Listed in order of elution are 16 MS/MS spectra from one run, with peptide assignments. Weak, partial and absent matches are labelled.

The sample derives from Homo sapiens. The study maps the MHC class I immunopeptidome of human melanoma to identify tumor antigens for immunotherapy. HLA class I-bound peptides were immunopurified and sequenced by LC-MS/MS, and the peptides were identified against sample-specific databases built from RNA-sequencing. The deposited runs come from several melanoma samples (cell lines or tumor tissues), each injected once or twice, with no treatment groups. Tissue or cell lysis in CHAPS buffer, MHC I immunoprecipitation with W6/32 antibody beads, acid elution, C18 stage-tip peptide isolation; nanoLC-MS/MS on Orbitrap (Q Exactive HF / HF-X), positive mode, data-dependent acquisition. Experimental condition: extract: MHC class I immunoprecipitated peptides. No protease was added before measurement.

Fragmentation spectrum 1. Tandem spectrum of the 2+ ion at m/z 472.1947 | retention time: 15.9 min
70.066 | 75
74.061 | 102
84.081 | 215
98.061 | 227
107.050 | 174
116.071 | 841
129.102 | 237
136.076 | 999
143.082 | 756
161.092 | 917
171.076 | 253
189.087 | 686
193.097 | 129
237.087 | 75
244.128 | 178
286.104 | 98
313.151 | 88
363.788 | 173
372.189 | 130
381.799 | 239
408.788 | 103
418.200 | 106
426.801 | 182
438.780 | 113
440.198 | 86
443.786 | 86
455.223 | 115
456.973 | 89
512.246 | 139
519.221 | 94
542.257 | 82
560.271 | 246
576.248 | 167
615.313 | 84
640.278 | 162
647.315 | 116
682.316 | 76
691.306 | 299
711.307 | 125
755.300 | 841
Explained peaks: no assignments
Putative peptide: unknown

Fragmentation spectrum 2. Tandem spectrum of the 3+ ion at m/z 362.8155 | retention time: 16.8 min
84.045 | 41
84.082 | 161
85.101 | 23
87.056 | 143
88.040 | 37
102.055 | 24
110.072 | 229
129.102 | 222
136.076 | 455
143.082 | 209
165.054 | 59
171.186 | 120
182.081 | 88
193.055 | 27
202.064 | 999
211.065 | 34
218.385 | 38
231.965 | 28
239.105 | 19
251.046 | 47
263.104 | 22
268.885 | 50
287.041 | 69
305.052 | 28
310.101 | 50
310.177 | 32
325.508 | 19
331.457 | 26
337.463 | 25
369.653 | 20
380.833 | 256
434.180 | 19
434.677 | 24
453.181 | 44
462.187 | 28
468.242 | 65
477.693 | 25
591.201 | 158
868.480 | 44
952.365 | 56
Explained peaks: no assignments
Putative peptide: no peptide assigned

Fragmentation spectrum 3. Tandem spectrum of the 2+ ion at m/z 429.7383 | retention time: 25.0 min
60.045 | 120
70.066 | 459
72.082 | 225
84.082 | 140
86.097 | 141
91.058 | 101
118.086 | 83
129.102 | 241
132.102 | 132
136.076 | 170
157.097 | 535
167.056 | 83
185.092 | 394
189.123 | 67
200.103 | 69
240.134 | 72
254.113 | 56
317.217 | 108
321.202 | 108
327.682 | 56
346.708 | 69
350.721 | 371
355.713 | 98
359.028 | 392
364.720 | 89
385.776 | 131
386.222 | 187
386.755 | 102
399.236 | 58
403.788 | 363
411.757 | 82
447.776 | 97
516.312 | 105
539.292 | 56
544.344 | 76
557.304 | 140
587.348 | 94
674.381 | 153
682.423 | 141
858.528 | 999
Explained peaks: no assignments
Putative peptide: none found

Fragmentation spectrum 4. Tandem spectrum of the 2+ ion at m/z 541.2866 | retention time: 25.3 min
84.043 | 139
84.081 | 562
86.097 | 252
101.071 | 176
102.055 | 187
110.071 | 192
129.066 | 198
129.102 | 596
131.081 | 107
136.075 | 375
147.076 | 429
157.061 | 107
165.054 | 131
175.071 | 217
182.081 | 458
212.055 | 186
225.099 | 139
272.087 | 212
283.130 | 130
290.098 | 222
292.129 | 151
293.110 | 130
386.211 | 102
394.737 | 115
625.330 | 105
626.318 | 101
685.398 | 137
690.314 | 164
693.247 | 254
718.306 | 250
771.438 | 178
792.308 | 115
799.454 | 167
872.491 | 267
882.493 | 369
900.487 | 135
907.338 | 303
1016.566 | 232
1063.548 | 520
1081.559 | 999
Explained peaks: 182.081: y1 +Y; 283.130: y2 +T; 685.398: b6; 799.454: b8 +GG; 900.487: b9 +T; 882.493: b9-H2O; 872.491: a9; 1081.559: parent; 84.081: imm(K-NH3); 86.097: imm(L/I); 102.055: imm(E); 136.075: imm(Y)
Putative peptide: RLKGTEGGTY (medium, 75%)

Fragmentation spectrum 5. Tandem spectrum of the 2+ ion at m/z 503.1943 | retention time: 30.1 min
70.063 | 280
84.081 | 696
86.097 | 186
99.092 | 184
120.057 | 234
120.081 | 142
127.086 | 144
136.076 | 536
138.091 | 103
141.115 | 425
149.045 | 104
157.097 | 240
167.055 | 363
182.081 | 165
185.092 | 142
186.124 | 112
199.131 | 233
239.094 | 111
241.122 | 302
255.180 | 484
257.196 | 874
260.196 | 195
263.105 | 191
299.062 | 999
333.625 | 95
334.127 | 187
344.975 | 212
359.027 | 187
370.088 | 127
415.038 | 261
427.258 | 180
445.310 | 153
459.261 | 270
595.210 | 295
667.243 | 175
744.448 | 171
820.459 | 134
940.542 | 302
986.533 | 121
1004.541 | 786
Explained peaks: no assignments
Putative peptide: unknown

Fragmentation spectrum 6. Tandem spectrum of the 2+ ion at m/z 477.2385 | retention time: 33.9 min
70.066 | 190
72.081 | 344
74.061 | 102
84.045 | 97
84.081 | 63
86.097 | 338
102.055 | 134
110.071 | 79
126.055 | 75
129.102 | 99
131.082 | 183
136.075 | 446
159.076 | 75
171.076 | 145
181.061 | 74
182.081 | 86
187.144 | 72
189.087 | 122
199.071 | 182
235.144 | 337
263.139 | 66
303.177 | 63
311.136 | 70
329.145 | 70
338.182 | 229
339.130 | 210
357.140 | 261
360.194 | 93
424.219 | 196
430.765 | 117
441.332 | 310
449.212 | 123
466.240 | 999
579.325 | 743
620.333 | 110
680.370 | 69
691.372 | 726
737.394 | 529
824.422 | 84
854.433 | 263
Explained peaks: 182.081: y1 +Y; 338.182: y2 +R; 466.240: y3 +Q; 579.325: y4 +I; 680.370: y5 +T; 737.394: y6 +G; 824.422: y7 +S; 449.212: y3-NH3; 360.194: y6-H2O 2+; 199.071: b2-H2O; 357.140: b4-H2O; 102.055: a1; 189.087: a2; 131.082: GT-CO internal; 159.076: GT internal; 74.061: imm(T); 84.045: imm(E-H2O); 86.097: imm(L/I); 136.075: imm(Y)
Putative peptide: ESGTIQRY (high, 99%)
Error: +1.1 ppm
Matched intensity: 57%
Cleavages seen: 7 of 7

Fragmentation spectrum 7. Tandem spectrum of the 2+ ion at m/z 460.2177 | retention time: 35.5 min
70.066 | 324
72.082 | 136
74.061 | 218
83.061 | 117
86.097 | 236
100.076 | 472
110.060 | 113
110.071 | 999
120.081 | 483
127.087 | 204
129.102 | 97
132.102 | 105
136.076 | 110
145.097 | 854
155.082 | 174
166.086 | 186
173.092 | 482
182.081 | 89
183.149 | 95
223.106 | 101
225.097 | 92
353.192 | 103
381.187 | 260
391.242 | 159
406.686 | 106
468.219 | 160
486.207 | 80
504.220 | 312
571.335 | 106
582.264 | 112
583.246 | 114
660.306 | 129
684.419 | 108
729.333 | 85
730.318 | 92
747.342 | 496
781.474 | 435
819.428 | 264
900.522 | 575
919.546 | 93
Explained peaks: 166.086: y1 +F; 504.220: y4 +HSN; 660.306: y6 +GV; 747.342: y7 +S; 173.092: b2 +AT; 486.207: y4-H2O; 729.333: y7-H2O; 730.318: y7-NH3; 155.082: b2-H2O; 145.097: a2; 225.097: HS internal; 381.187: SGVH internal; 72.082: imm(V); 74.061: imm(T); 110.071: imm(H); 120.081: imm(F)
Putative peptide: ATSGVHSNF (fairly high, 90%)
Error: +1.4 ppm
Matched intensity: 54%
Cleavages seen: 4 of 8

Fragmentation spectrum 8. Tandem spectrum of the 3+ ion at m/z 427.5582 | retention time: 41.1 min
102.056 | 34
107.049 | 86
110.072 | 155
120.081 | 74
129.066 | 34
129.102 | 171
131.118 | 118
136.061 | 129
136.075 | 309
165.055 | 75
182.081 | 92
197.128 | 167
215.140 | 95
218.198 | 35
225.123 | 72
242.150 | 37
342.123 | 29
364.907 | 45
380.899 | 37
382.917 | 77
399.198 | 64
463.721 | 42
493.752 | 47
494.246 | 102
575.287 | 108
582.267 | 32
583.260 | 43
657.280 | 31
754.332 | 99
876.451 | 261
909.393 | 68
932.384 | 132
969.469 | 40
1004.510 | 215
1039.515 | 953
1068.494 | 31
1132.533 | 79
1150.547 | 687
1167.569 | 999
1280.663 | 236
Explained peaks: 182.081: y1 +Y; 399.198: y6 2+; 463.721: y7 2+ +E; 1039.515: y8 +I; 1167.569: y9 +Q; 242.150: b2 +LQ; 1150.547: y9-NH3; 575.287: y9-H2O 2+; 225.123: b2-NH3; 1280.663: parent; 102.056: imm(E); 136.075: imm(Y)
Putative peptide: LQIERERSSY (high, 98%)
Error: +0.6 ppm
Matched intensity: 59%
Cleavages seen: 5 of 9

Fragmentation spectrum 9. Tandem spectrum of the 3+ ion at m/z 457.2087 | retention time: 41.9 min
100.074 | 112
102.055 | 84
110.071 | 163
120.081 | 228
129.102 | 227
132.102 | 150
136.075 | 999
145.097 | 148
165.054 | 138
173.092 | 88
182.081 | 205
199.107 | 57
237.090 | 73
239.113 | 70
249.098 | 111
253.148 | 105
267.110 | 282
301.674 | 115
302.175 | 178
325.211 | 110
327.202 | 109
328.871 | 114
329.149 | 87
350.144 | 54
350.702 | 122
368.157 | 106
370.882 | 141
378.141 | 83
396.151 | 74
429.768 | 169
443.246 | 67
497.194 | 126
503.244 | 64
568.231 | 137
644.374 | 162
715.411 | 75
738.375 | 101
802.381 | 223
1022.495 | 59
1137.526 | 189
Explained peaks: 182.081: y1 +Y; 368.157: y2 +W; 802.381: y6; 396.151: b3 +EEH; 497.194: b4 +T; 249.098: b4 2+; 568.231: b5 +A; 350.144: y2-H2O; 378.141: b3-H2O; 102.055: a1; 110.071: imm(H); 136.075: imm(Y)
Putative peptide: EEHTAVYTAWY (fairly high, 85%)
Error: +4.1 ppm
Matched intensity: 40%
Cleavages seen: 5 of 10

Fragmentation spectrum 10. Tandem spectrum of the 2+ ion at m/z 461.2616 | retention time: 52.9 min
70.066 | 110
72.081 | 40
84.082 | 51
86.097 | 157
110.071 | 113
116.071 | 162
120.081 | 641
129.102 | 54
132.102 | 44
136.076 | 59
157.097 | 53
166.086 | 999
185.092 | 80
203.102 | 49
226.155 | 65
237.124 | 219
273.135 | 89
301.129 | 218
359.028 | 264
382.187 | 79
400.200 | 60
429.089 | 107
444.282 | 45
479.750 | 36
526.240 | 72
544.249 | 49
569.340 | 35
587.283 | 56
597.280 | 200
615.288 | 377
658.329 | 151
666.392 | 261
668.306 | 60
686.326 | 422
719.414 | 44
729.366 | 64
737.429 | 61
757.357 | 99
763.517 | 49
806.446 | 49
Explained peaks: 116.071: y1 +P; 203.102: y2 +S; 737.429: y7; 185.092: b2 +SP; 719.414: b7; 806.446: b8 +S; 157.097: a2; 70.066: imm(P); 86.097: imm(L/I)
Putative peptide: SPPRPALSP (very low, 35%); else SPAPPRPSL (very low, 15%); else SPAPPSRPL (very low, 10%)
The evidence is split between these peptides.
Likely co-fragmented peptide: HYVGSAAAF (2+, m/z 461.73): 166.086: y1; 237.124: y2; 301.129: b2; 400.200: b3; 544.249: b5; 615.288: b6; 686.326: b7; 757.357: b8

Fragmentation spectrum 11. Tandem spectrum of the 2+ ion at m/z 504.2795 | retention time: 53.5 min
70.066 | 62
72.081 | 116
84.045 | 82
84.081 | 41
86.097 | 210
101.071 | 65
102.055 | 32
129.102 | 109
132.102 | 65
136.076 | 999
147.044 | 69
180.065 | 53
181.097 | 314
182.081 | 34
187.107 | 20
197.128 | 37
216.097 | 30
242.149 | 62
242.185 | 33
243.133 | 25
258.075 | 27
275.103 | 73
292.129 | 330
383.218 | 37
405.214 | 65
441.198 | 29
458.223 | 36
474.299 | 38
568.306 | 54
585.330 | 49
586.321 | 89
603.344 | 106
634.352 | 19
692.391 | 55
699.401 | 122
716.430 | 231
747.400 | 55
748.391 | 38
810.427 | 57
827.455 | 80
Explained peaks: 132.102: y1 +L; 603.344: y5; 716.430: y6 +I; 292.129: b2 +YQ; 405.214: b3 +I; 634.352: b5 +KT; 748.391: b6 +N; 242.149: y2-H2O; 243.133: y2-NH3; 458.223: y4-NH3; 585.330: y5-H2O; 586.321: y5-NH3; 699.401: y6-NH3; 827.455: y7-NH3; 275.103: b2-NH3; 216.097: TN internal; 242.185: IK internal; 84.045: imm(Q-NH3); 84.081: imm(K-NH3); 86.097: imm(L/I); 101.071: imm(Q); 136.076: imm(Y)
Putative peptide: YQIKTNQL (fairly high, 95%)
Error: -0.3 ppm
Matched intensity: 70%
Cleavages seen: 5 of 7

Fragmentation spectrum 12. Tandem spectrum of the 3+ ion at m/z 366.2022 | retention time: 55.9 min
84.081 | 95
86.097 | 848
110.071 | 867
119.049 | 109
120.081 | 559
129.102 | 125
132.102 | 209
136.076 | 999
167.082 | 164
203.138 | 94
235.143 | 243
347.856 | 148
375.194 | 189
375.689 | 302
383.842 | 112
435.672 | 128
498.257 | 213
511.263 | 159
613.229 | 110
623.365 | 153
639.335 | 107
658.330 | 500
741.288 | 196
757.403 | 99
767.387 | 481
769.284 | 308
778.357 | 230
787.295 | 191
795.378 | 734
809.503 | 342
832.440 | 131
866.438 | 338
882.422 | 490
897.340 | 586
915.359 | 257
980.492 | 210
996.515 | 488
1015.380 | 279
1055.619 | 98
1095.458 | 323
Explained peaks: 132.102: y1 +L; 203.138: y2 +A; 757.403: b6; 980.492: y8-NH3; 511.263: QRPE internal; 86.097: imm(L/I); 110.071: imm(H); 120.081: imm(F)
Putative peptide: VQRPEFHAL (medium, 70%)

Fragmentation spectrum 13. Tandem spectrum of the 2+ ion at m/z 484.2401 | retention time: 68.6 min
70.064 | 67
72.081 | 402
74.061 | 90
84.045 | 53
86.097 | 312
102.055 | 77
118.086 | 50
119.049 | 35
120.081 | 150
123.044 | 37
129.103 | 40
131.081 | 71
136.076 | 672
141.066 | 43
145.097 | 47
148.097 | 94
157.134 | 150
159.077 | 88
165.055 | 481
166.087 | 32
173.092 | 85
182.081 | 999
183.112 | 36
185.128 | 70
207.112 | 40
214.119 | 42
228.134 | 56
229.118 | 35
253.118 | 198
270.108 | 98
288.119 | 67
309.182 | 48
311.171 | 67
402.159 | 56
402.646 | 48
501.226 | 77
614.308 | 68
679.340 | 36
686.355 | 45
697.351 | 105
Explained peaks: 182.081: y1 +Y; 253.118: y2 +A; 159.077: b2 +AS; 288.119: b3 +E; 501.226: b5 +VN; 141.066: b2-H2O; 270.108: b3-H2O; 697.351: b7-H2O; 131.081: a2; 145.097: TA-CO internal; 173.092: TA internal; 214.119: VN internal; 228.134: NL internal; 229.118: EV internal; 72.081: imm(V); 74.061: imm(T); 84.045: imm(E-H2O); 86.097: imm(L/I); 102.055: imm(E); 136.076: imm(Y)
Putative peptide: ASEVNLTAY (high, 98%)
Error: -0.2 ppm
Matched intensity: 69%
Cleavages seen: 5 of 8

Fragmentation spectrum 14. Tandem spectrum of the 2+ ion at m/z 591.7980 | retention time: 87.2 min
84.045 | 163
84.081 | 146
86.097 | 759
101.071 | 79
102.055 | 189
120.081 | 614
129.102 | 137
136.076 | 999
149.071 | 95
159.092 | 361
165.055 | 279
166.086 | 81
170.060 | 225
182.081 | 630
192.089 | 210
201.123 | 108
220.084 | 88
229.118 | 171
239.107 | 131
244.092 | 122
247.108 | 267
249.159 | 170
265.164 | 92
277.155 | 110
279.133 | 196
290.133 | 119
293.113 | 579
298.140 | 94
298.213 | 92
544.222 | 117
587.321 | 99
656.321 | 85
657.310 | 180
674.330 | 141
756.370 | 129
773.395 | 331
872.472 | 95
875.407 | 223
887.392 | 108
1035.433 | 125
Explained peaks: 182.081: y1 +Y; 674.330: b5; 773.395: b6 +V; 872.472: b7 +V; 293.113: y2-H2O; 544.222: b4-NH3; 656.321: b5-H2O; 657.310: b5-NH3; 756.370: b6-NH3; 290.133: a2; 201.123: VE-CO internal; 229.118: VE internal; 84.045: imm(E-H2O); 84.081: imm(K-NH3); 86.097: imm(L/I); 102.055: imm(E); 136.076: imm(Y); 159.092: imm(W)
Putative peptide: WMDKLVVEY (fairly high, 90%)
Error: +2.0 ppm
Matched intensity: 59%
Cleavages seen: 4 of 8

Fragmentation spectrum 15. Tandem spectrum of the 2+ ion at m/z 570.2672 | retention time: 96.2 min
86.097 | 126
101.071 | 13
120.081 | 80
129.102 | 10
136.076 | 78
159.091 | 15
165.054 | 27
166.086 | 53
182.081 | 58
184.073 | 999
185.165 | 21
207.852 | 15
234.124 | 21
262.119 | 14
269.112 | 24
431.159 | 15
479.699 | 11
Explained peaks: no assignments
Putative peptide: no reliable match

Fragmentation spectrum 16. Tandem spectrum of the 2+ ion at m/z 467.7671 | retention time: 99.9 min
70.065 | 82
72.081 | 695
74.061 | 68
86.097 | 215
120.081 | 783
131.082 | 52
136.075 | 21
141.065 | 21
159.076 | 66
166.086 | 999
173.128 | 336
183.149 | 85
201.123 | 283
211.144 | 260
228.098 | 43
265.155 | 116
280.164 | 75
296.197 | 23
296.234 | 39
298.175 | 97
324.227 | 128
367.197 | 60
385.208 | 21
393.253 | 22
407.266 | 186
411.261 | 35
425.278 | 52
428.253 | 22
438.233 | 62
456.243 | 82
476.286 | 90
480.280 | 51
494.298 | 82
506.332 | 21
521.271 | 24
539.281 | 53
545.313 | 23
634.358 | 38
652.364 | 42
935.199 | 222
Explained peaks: 166.086: y1 +F; 265.155: y2 +V; 201.123: b2 +LS; 298.175: b3 +P; 411.261: b4 +L; 280.164: b3-H2O; 393.253: b4-H2O; 480.280: b5-H2O; 652.364: b7-H2O; 173.128: a2; 131.082: SA-CO internal; 141.065: SA-H2O internal; 159.076: SA internal; 183.149: PL-CO internal; 211.144: PL internal; 385.208: SPLS internal; 70.065: imm(P); 72.081: imm(V); 74.061: imm(T); 86.097: imm(L/I); 120.081: imm(F)
Putative peptide: LSPLSATVF (fairly high, 90%)
Error: +2.7 ppm
Matched intensity: 78%
Cleavages seen: 5 of 8